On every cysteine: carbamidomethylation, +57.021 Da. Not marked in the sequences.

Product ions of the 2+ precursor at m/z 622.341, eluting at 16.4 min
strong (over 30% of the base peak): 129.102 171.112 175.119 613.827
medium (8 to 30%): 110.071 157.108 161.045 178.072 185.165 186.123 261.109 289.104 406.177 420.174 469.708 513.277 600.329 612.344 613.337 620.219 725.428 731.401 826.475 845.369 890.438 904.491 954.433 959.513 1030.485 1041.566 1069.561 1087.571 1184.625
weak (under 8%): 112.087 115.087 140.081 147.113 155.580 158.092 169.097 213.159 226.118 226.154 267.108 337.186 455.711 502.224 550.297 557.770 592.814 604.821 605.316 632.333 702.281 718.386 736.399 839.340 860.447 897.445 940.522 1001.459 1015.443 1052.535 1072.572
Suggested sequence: RQVEVLTNQ(+0.98)R
Estimated probability: 99%
Modifications: deamidation on Q9
Chemical formula: C51H90N18O18
Calculated monoisotopic mass: 1242.6680 Da
Intensity explained: 48%
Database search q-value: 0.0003
From protein: Desmin (DES, P17661)
Organism: Homo sapiens
Measured neutral mass: 1242.667 Da
Order not fixed by the main ion series: none
Matched peaks: [(613.827, "precursor-NH3++"), (175.119, "y1"), (1087.571, "y9"), (1069.561, "b9"), (157.108, "y1-H2O"), (185.165, "VL-CO internal"), (613.337, "precursor-H2O++"), (725.428, "b6"), (959.513, "y8"), (612.344, "b5"), (513.277, "b4"), (731.401, "y6"), (1041.566, "a9"), (826.475, "b7"), (112.087, "Imm-R-NH3"), (158.092, "y1-NH3"), (860.447, "y7"), (940.522, "b8"), (213.159, "VL internal"), (632.333, "y5"), (502.224, "y4-NH3"), (1052.535, "b9-NH3")]

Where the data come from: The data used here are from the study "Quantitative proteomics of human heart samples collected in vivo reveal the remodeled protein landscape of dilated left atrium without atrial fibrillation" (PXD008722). Sample species: Homo sapiens. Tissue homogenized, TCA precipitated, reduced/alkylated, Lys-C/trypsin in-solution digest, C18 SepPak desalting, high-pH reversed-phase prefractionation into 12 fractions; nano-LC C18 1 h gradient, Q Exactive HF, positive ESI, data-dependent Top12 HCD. Experimental condition: material: right atrium biopsy; clinical group: mitral valve regurgitation; fraction: 2. Proteolysis was carried out with trypsin. Fragmentation by HCD.